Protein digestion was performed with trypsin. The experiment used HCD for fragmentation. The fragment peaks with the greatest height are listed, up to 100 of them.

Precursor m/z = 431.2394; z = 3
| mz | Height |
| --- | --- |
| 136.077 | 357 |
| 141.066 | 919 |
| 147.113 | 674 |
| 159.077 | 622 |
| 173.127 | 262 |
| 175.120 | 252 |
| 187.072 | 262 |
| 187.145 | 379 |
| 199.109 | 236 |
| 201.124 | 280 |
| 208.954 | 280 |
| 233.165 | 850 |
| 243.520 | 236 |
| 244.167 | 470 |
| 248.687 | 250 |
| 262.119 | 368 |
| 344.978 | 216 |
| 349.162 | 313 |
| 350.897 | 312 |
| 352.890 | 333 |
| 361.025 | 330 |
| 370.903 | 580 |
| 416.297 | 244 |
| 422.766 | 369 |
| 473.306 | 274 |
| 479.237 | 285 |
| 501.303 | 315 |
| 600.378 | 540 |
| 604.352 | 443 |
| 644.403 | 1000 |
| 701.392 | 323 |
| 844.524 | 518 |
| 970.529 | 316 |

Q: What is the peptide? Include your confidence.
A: GEFNSIDILKR (confidence 0.98)

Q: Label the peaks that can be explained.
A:
- 159.077: a2
- 175.120: y1
- 187.072: b2
- 416.297: y3
- 422.766: y7^2+
- 644.403: y5
- 844.524: y7

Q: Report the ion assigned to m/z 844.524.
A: The ion y7 gives the peak at m/z 844.524; it corresponds to the last 7 residues (SIDILKR), charge 1+.